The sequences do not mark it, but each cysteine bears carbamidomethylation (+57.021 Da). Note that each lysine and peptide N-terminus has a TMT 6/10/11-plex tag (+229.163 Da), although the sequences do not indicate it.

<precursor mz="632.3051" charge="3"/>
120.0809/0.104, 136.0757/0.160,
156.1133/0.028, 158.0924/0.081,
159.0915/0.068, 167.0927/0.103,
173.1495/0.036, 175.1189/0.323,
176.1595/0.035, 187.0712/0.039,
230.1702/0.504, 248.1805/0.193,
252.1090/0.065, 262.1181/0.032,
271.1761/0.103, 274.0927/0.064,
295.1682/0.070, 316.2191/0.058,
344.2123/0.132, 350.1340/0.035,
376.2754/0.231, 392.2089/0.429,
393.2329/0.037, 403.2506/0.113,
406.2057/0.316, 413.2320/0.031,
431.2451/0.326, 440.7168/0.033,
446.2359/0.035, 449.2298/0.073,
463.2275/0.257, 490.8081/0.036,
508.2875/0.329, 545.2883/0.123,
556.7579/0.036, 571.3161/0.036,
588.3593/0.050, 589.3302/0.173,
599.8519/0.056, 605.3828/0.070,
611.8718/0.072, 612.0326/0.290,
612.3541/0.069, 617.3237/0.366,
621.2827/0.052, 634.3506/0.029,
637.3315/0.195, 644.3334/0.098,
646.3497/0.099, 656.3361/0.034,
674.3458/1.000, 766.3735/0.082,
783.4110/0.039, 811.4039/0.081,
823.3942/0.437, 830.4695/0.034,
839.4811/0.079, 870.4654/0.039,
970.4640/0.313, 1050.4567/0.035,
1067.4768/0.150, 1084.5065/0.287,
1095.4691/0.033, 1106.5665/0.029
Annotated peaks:
ion	m/z
y1 +R	175.1189
y4 +GYI	508.2875
y5 +E	637.3315
y6 +E	766.3735
y7 +G	823.3942
y8 +F	970.4640
y9 +N	1084.5065
b1 +N	344.2123
b2 +S	431.2451
b3 +W	617.3237
b4 +G	674.3458
b5 +H	811.4039
b5(2+)	406.2057
b6(2+) +N	463.2275
y1-17	158.0924
y2-17	271.1761
y9-17	1067.4768
b2-18	413.2320
b4-18	656.3361
b8-17(2+)	556.7579
b9-17(2+)	621.2827
a1	316.2191
a2	403.2506
a3	589.3302
a4	646.3497
a5	783.4110
GE internal	187.0712
HN internal	252.1090
NF internal	262.1181
EGY internal	350.1340
Imm-F	120.0809
Imm-Y	136.0757
Imm-W	159.0915
intact tag	230.1702
Rank 1: NSWGHNFGEEGYIR (0.99)
Modified residues: only the fixed ones | Elemental formula: C82[13C]4H120N23[15N]O25 | Precursor mass error: -1.4 ppm | Cleavages seen: 11 of 13 | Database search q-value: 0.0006 | Precursor neutral mass: 1893.893 Da

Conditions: The specimen is from Homo sapiens. Conditions of this sample: material: lung tissue; clinical group: never-smoker lung adenocarcinoma without EGFR or ALK alteration; extract: tryptic peptides, high-pH reversed-phase fraction, global proteome; fraction: 9. The protease here was trypsin. These are HCD spectra acquired on Q Exactive.